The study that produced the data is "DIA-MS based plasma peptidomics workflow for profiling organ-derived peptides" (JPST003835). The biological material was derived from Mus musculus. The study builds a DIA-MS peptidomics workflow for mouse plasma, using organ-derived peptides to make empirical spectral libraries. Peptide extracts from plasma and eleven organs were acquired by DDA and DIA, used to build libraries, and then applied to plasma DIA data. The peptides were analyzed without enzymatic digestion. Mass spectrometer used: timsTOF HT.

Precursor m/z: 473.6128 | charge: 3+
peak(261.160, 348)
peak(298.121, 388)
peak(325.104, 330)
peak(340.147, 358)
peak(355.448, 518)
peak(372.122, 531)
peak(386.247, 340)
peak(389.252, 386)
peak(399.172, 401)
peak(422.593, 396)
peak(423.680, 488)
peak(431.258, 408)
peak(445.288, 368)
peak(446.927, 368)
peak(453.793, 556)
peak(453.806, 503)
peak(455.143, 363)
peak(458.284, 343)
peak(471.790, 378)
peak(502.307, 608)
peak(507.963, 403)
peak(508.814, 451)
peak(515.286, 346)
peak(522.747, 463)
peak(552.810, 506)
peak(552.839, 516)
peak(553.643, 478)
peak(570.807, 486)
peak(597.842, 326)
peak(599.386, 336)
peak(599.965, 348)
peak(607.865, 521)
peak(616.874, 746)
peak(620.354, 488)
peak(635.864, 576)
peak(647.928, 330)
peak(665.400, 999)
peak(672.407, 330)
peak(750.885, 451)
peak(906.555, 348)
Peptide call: WQTPKIYLKNK
Conf.: near certain, 99%
Precursor error: +5.9 ppm
Intensity explained: 31%
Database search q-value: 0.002
Organism: Mus musculus
Order not shown by the fragments: T3-P4, K5-I6, Y7-L8, N10-K11
Fragment ions: 665.400 [y5] | 616.874 [y10²⁺] | 502.307 [PKIY internal] | 453.793 [y7²⁺] | 607.865 [y10-H2O²⁺] | 552.839 [y9²⁺] | 399.172 [b3-NH3] | 298.121 [b2-NH3] | 389.252 [y3] | 261.160 [y2]